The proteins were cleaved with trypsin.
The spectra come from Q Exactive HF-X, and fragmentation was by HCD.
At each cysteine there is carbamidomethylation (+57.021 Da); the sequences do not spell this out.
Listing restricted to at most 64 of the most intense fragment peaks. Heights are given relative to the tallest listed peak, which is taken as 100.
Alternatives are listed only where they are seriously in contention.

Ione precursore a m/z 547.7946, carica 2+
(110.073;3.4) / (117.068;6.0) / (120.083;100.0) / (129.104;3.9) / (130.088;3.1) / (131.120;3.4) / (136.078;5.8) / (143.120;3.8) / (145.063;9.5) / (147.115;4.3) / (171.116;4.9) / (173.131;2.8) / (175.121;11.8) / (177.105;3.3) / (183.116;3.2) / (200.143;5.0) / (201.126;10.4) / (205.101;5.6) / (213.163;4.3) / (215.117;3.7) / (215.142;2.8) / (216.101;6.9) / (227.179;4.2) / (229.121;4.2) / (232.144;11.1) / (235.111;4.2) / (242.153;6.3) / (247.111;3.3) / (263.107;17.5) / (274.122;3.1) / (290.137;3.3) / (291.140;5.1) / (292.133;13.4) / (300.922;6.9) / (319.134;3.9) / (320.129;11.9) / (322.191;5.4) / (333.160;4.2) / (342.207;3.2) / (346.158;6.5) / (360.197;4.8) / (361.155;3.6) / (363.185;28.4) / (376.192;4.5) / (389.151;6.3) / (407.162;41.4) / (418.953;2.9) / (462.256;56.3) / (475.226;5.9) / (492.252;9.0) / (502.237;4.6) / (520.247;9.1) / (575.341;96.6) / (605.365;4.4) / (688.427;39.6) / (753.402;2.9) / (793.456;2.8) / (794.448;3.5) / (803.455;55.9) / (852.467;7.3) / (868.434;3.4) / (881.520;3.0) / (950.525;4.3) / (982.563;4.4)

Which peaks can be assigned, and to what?
ion	m/z
y1 +R	175.12
y2 +G	232.14
y3 +M	363.19
y4 +V	462.26
y5 +L	575.34
y6 +I	688.43
y7 +D	803.46
y8 +F	950.53
b2 +SG	145.06
b3 +F	292.13
b4 +D	407.16
b5 +I	520.25
y2-17	215.12
y3-17	346.16
b3-18	274.12
b4-18	389.15
b5-18	502.24
a2	117.07
a5	492.25
int. GF-28	177.11
int. DI-28	201.13
int. GF	205.10
int. LV	213.16
int. IL	227.18
int. DI	229.12
int. FD-28	235.11
int. FD	263.11
int. GFD	320.13
int. DIL	342.21
int. FDI	376.19
immonium F	120.08

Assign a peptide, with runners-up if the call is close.
SGFDILVMGR
Confidence: 99%

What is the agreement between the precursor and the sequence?
Using the theoretical m/z of 547.7868, one obtains an error of +14.3 ppm.

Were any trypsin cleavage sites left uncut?
There are none.

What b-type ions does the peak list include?
b2, b3, b4 and b5.